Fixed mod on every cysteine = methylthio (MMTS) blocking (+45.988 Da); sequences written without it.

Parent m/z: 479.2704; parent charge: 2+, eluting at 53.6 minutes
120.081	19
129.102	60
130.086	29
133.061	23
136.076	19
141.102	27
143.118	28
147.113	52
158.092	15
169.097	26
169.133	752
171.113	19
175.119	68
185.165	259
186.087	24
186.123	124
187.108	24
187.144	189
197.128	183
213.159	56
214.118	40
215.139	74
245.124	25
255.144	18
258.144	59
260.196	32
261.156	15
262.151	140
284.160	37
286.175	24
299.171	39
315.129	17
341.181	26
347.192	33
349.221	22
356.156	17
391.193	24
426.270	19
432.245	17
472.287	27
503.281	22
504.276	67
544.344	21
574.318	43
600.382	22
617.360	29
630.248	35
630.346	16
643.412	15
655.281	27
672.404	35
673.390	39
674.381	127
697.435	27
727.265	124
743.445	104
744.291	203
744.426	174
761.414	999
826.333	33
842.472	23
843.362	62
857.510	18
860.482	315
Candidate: PVSGLLESR (confidence 99%)
Modifications: none
Elemental formula: C41H72N12O14
Monoisotopic mass: 956.5291 Da
Mass error: -3.0 ppm
Share of listed intensity explained: 57%
Backbone bonds with an ion: 8 of 8
Protein: WD repeat-containing protein 74 (AXG93_1842s1160, A0A176WGD3)
Protein positions: 97-105
Species: Marchantia polymorpha
Termini: one end was not made by the enzyme
Annotated peaks: 143.118 (internal GL-CO) | 158.092 (y_1-NH3) | 169.097 (internal VS-H2O) | 169.133 (a_2) | 171.113 (internal GL) | 175.119 (y_1) | 187.108 (internal VS) | 197.128 (b_2) | 245.124 (y_2-NH3) | 258.144 (internal SGL) | 262.151 (y_2) | 284.160 (b_3) | 341.181 (b_4) | 391.193 (y_3) | 504.276 (y_4) | 617.360 (y_5) | 674.381 (y_6) | 761.414 (y_7) | 842.472 (y_8-H2O) | 860.482 (y_8)

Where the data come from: The sample is from Marchantia polymorpha. Protein digestion was performed with trypsin. Note that the data were acquired on Orbitrap Exploris 480 with HCD fragmentation.